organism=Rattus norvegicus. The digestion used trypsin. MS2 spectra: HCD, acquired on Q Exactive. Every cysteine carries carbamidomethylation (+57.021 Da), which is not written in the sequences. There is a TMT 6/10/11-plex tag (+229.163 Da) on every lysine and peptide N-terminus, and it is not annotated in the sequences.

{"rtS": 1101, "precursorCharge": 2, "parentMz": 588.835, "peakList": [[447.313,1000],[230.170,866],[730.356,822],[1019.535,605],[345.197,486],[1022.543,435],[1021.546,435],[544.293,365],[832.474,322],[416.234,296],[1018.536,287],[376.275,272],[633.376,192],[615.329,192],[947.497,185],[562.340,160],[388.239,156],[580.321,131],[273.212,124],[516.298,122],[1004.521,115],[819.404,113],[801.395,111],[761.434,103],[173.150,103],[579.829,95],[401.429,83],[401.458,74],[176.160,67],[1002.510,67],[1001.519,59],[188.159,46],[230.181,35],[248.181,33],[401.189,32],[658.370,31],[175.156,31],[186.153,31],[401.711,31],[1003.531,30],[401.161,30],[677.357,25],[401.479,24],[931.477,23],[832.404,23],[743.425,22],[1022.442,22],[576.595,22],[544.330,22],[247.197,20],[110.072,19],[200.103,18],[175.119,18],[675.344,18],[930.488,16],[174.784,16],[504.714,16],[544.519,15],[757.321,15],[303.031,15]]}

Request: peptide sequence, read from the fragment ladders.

Since the precursor at m/z 588.835 has charge 2+, its neutral mass is 1175.655 Da.

y ions in order from the C-terminus, measured from water plus a proton (19.018):
y1 376.275: +357.257 = K(+229.16)
y2 447.313: +71.038 = A
y3 562.340: +115.027 = D
y4 633.376: +71.036 = A
y5 761.434: +128.058 = Q
y6 832.474: +71.040 = A
From: last y ion; to: whole peptide (MH+); difference: 344.19 = D with the terminal +229.16

b series | from N-terminus | start H+ (1.007):
b1 345.197: +344.190 = D with the terminal +229.16
b2 416.234: +71.037 = A
b3 544.293: +128.059 = Q
b4 615.329: +71.036 = A
b5 730.356: +115.027 = D
b6 801.395: +71.039 = A
Subtracting water and the last b ion from MH+: 357.26 = K(+229.16)

Matched peptide: DAQADAK. Calculated mass: 1175.655 Da.

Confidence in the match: secure
Assigned peaks:
447.313  y2
230.170  cleaved tag
730.356  b5
345.197  b1
544.293  b3
832.474  y6
416.234  b2
376.275  y1
633.376  y4
615.329  b4
562.340  y3
388.239  a2
580.321  precursor-NH3^2+
516.298  a3
801.395  b6
761.434  y5
579.829  precursor-H2O^2+
743.425  y5-H2O
544.330  y3-H2O
200.103  internal AQ